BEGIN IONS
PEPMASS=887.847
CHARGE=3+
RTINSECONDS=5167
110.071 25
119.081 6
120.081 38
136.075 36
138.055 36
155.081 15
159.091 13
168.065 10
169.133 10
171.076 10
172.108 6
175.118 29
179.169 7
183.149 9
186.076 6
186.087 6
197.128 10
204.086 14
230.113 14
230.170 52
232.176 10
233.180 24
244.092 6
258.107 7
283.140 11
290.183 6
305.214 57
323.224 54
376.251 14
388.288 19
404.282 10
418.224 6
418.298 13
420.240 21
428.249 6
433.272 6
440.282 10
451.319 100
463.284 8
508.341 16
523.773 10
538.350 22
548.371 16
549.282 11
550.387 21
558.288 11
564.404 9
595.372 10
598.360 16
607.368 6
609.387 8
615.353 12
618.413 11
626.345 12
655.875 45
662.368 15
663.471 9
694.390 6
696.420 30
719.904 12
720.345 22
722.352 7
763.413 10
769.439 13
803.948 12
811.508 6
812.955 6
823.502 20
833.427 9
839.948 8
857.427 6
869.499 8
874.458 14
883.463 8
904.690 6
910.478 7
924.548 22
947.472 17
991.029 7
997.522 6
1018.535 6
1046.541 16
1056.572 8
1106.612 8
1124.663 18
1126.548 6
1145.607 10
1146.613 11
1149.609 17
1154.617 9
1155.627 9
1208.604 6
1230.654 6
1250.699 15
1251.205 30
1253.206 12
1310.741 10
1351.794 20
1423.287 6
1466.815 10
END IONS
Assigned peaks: 451.32 y1 +K[+304.2071]; 550.39 y2 +V; 663.47 y3 +L; 823.50 y4 +C[+57.0215]; 924.55 y5 +T; 1124.66 y7 +SL; 1351.79 y9 +QV; 1466.82 y10 +N[+0.9840]; 420.24 b1 +[+304.2071]-D; 549.28 b2 +E; 662.37 b3 +L; 763.41 b4 +T; 598.36 b5^2 +K[+304.2071]; 1310.74 b6 +N[+0.9840]; 655.88 b6^2; 719.90 b7^2 +Q; 769.44 b8^2 +V; 812.96 b9^2 +S; 869.50 b10^2 +L; 1056.57 b13^2 +TC[+57.0215]L; 803.95 b9-H2O^2; 991.03 b12-H2O^2; 428.25 int QVSL; 305.21 tag ion
Ranked matches: {"[+304.2071]-DELTK[+304.2071]N[+0.9840]QVSLTC[+57.0215]LVK[+304.2071]": "99%"}
PTMs: a TMTpro tag on the N-terminus, a TMTpro tag on K5, deamidation on N6, carbamidomethylation on C12 and a TMTpro tag on K15
Calculated mass: 2660.5240 Da
Precursor neutral mass: 2660.519 Da
Order not fixed by the main ion series: none

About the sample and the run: The sample comes from Homo sapiens. The peptides result from digestion with trypsin. Instrument: Orbitrap Exploris 480 (fragmentation by HCD).